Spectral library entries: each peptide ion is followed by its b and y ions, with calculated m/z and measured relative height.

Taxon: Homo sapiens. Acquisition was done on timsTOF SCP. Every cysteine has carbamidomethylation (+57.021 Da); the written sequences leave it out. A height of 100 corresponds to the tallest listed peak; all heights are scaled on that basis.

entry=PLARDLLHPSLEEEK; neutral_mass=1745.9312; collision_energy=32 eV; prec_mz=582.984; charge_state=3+
m/e	Abund	assignment
276.155	40.67	y(2)
333.700	43.65	b(6)^2
390.242	50.73	b(7)^2
405.198	43.29	y(3)
416.208	100.00	y(7)^2
438.282	19.78	b(4)
458.772	43.29	b(8)^2
484.738	68.65	y(8)^2
534.241	16.80	y(4)
550.814	38.43	b(10)^2
553.309	22.77	b(5)
597.822	27.98	y(10)^2
607.356	42.16	b(11)^2
647.325	22.39	y(5)
666.393	27.25	b(6)
671.878	45.90	b(12)^2
734.357	27.61	y(6)
736.399	21.26	b(13)^2
779.477	49.63	b(7)
800.920	23.51	b(14)^2
825.446	48.51	y(14)^2
831.409	70.90	y(7)
916.536	38.79	b(8)
1013.589	28.74	b(9)
//

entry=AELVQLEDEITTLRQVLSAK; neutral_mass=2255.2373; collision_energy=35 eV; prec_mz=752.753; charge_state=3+
m/e	Abund	assignment
314.171	90.23	b(3)
413.239	39.84	b(4)
418.266	100.00	y(4)
541.298	90.23	b(5)
654.382	54.88	b(6)
801.938	56.40	y(14)^2
858.481	84.23	y(15)^2
922.510	75.93	y(16)^2
972.044	54.15	y(17)^2
1028.586	63.13	y(18)^2
1229.758	46.61	y(11)
//

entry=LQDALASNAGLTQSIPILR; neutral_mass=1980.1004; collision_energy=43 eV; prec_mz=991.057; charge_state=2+
m/e	Abund	assignment
357.177	100.00	b(3)
541.298	84.67	b(5)
698.456	53.32	y(6)
813.410	65.33	b(8)
826.515	32.01	y(7)
//

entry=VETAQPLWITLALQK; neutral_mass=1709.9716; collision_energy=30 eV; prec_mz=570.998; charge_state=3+
m/e	Abund	assignment
388.255	7.56	y(3)
401.203	100.00	b(4)
459.293	57.96	y(4)
673.424	68.90	y(6)
925.478	74.80	b(8)
972.588	41.19	y(8)
//

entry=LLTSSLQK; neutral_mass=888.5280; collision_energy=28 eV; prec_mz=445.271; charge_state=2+
m/e	Abund	assignment
227.175	32.23	b(2)
275.171	37.70	y(2)
388.255	20.36	y(3)
475.287	27.66	y(4)
502.287	27.05	b(5)
562.320	43.46	y(5)
663.367	100.00	y(6)
776.451	17.93	y(7)
//

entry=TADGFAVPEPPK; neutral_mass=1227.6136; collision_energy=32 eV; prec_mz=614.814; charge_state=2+
m/e	Abund	assignment
288.119	35.86	b(3)
341.218	91.50	y(3)
345.140	48.44	b(4)
470.261	39.01	y(4)
492.209	25.56	b(5)
563.246	26.00	b(6)
567.314	100.00	y(5)
662.314	32.28	b(7)
666.382	55.62	y(6)
737.419	68.16	y(7)
884.488	36.33	y(8)
941.509	55.62	y(9)
1056.536	41.70	y(10)
1082.515	40.36	b(11)
1127.573	12.56	y(11)
//

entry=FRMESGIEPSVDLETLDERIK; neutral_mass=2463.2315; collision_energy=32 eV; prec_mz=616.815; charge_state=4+
m/e	Abund	assignment
330.687	76.37	y(5)^2
416.298	28.64	y(3)
437.753	84.42	y(7)^2
475.724	100.00	b(8)^2
502.275	40.21	y(8)^2
545.341	41.70	y(4)
558.817	35.67	y(9)^2
564.260	23.62	b(4)
616.330	61.82	y(10)^2
651.292	38.70	b(5)
660.367	31.67	y(5)
665.864	52.78	y(11)^2
708.313	40.21	b(6)
709.380	48.75	y(12)^2
757.907	91.94	y(13)^2
773.452	38.70	y(6)
821.397	82.91	b(7)
822.428	18.09	y(14)^2
874.499	41.70	y(7)
950.440	32.15	b(8)
1116.626	31.15	y(9)
1231.653	28.15	y(10)
//

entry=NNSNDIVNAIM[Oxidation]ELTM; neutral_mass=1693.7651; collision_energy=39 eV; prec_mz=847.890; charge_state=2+
m/e	Abund	assignment
251.106	64.99	y(2)
316.125	68.95	b(3)
364.190	80.81	y(3)
430.168	96.63	b(4)
493.233	29.37	y(4)
545.195	50.29	b(5)
640.268	49.15	y(5)
658.279	96.04	b(6)
753.352	51.95	y(6)
757.348	31.64	b(7)
824.389	40.67	y(7)
871.390	58.74	b(8)
938.432	44.63	y(8)
942.428	66.11	b(9)
1037.501	37.84	y(9)
1055.512	100.00	b(10)
1331.590	20.90	b(12)
//

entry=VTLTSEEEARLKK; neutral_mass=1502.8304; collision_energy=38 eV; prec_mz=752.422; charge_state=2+
m/e	Abund	assignment
388.292	42.97	y(3)
415.255	39.99	b(4)
544.393	79.25	y(4)
615.430	57.76	y(5)
744.473	51.12	y(6)
873.515	100.00	y(7)
1002.558	40.75	y(8)
1089.590	45.92	y(9)
1190.638	29.64	y(10)
1303.722	49.63	y(11)
//

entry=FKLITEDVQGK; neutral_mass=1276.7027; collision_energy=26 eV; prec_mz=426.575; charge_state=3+
m/e	Abund	assignment
276.171	82.57	b(2)
332.193	74.32	y(3)
389.255	80.71	b(3)
431.261	68.80	y(4)
502.339	96.34	b(4)
546.288	100.00	y(5)
566.306	82.57	b(10)^2
603.386	71.58	b(5)
675.331	54.15	y(6)
847.456	27.51	b(7)
946.524	45.87	b(8)
//